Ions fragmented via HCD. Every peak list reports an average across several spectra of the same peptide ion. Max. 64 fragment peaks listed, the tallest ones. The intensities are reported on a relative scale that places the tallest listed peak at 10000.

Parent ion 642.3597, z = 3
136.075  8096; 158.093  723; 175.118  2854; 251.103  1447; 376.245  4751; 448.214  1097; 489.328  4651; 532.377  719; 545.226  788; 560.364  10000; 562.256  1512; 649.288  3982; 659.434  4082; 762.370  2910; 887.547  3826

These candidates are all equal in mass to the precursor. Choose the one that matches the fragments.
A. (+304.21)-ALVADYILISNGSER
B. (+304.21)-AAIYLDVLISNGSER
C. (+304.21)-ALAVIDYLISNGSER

Option C. Looking at matched b and y ions, we get 8 for A, 7 for B and 10 for C.

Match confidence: 99%
Interpreted peaks: 136.075: Y immonium, 158.093: y1-NH3, 175.118: y1, 376.245: b1, 448.214: y4, 489.328: b2, 532.377: a3, 545.226: y5-NH3, 560.364: b3, 562.256: y5, 649.288: y6, 659.434: b4, 762.370: y7, 887.547: b6